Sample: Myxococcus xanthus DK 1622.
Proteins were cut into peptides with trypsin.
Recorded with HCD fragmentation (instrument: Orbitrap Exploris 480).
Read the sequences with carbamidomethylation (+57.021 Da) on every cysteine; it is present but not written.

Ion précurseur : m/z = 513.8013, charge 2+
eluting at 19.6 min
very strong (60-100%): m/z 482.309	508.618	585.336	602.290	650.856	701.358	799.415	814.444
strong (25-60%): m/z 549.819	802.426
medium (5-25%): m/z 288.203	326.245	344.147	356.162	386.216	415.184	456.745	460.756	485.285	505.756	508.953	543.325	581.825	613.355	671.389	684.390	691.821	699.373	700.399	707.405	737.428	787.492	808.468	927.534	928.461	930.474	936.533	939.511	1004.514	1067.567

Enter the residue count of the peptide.
Its length is 9 residues.

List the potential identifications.
VLLVSENRP
Chance of being right: 0.99

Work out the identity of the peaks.
- b3, 326.245
- y3, 386.216
- y5, 602.290
- y6, 701.358
- b7-H2O, 737.428
- y7, 814.444
- y8, 927.534

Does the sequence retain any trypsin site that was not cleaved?
None.

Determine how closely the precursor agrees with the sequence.
The error is +1.1 ppm, given a calculated m/z of 513.8007.